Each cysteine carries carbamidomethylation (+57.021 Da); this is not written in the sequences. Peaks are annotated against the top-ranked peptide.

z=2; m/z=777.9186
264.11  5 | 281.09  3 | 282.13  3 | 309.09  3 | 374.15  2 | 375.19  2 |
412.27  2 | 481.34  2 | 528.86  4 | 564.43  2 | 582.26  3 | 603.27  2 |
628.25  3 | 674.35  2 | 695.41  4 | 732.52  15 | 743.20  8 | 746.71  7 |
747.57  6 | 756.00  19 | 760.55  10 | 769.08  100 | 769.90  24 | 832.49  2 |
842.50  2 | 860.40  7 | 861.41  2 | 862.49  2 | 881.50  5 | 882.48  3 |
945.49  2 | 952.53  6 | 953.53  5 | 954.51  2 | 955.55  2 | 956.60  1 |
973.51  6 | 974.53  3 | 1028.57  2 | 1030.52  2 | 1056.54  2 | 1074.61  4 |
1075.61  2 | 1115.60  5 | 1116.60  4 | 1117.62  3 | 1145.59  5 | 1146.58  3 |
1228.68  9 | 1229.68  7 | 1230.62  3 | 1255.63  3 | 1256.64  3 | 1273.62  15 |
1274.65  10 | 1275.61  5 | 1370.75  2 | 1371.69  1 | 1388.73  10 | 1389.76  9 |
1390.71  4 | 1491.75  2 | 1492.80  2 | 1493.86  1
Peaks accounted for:
282.13  y2 +PR(+10)
481.34  y4 +AQ
582.26  y5 +T
695.41  y6 +L
881.50  y8 +SV
952.53  y9 +A
1115.60  y10 +Y
1228.68  y11 +L
1388.73  y12 +C
603.27  b4
674.35  b5 +A
860.40  b7 +SV
973.51  b8 +L
1074.61  b9 +T
1145.59  b10 +A
1273.62  b11 +Q
264.11  y2-H2O
309.09  b2-H2O
842.50  b7-H2O
955.55  b8-H2O
1056.54  b9-H2O
1255.63  b11-H2O
412.27  a3
945.49  a8
769.08  p-H2O^2
861.41  b7+i
882.48  y8+i
974.53  b8+i
1075.61  b9+i
1116.60  y10+i
1146.58  b10+i
1229.68  y11+i
1274.65  b11+i
1389.76  y12+i
Peptide: R(+10)CLYASVLTAQPR(+10)
Assignment confidence: firm
Mods: a heavy SILAC label on R1 and a heavy SILAC label on R13
Explained intensity: 64%
Bond coverage: 10 of 12
From protein: Elongation factor 2 (EEF2, P13639)
Species: Homo sapiens

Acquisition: Taxonomy: Homo sapiens. The sample: strain: 293T; material: cell lysate; extract: streptavidin affinity purification. The proteins had been digested by trypsin. The mass spectrometer used for acquisition was LTQ Orbitrap Velos. Expect fragment mass errors of up to 0.5 m/z.